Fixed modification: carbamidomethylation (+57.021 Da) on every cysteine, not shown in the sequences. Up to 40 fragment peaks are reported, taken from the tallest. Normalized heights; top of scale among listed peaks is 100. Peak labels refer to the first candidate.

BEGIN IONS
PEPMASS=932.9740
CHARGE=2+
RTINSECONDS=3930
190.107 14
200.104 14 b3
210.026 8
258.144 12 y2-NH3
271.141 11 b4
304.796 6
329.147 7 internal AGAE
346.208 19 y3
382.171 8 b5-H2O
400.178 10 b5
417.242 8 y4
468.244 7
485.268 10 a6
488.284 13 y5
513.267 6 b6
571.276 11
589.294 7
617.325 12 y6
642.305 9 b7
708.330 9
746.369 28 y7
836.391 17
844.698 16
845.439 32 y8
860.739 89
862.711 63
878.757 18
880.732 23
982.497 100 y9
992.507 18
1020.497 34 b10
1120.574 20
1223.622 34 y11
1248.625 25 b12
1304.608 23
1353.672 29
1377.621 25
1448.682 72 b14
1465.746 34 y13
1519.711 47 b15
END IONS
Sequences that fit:
#1 AAGAELEQLHVEEAAAQK: high, 99%
Calculated monoisotopic mass: 1863.9327 Da
Mass error: +0.4 ppm
Bonds covered: 12 of 17
Protein match: SAM domain-containing protein (CHLRE_10g419950v5, A0A2K3D937)
Location: 286-303
Taxon: Chlamydomonas reinhardtii
Precursor neutral mass: 1863.933 Da

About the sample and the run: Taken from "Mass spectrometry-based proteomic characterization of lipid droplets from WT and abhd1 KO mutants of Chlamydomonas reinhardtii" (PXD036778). Source species: Chlamydomonas reinhardtii. Sample details: material: isolated lipid droplets; treatment: nitrogen starvation; genotype: abhd1-2 knockout. Protease for the digest: trypsin. The data come from Q Exactive HF.